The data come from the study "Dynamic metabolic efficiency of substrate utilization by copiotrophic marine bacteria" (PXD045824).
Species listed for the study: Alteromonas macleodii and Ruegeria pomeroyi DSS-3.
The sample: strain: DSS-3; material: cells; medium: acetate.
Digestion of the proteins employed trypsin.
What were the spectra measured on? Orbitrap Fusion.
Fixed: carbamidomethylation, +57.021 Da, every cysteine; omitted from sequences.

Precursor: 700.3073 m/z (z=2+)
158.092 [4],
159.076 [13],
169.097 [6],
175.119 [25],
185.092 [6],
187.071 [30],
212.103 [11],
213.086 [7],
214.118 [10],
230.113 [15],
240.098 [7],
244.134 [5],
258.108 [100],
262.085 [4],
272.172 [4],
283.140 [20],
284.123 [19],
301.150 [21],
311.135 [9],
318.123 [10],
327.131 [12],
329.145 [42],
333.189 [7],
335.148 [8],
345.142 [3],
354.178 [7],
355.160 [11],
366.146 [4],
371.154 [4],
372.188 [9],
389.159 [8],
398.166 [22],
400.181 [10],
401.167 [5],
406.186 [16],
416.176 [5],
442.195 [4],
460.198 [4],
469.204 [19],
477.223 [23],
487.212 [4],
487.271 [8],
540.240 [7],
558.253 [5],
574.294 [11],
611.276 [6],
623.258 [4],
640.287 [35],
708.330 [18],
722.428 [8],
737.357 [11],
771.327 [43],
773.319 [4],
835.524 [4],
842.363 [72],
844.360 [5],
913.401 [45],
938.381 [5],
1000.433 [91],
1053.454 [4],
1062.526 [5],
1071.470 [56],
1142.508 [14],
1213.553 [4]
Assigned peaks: 175.119 y1 +R, 335.148 y2 +C, 406.186 y3 +A, 477.223 y4 +A, 640.287 y5 +Y, 771.327 y6 +M, 842.363 y7 +A, 913.401 y8 +A, 1000.433 y9 +S, 1071.470 y10 +A, 1142.508 y11 +A, 1213.553 y12 +A, 187.071 b2 +AD, 258.108 b3 +A, 329.145 b4 +A, 400.181 b5 +A, 487.212 b6 +S, 558.253 b7 +A, 158.092 y1-17, 318.123 y2-17, 389.159 y3-17, 460.198 y4-17, 623.258 y5-17, 1053.454 y10-18, 240.098 b3-18, 311.135 b4-18, 469.204 b6-18, 540.240 b7-18, 611.276 b8-18, 159.076 a2, 230.113 a3, 301.150 a4, 372.188 a5, 214.118 int. AAA, 366.146 int. AMY
Interpretation: ADAAASAAMYAACR (prob. 99%)
Monoisotopic mass: 1398.6020 Da
Explained intensity: 76%
Backbone bonds with an ion: 12 of 13
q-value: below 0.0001
Residues the ladder does not order: A1-D2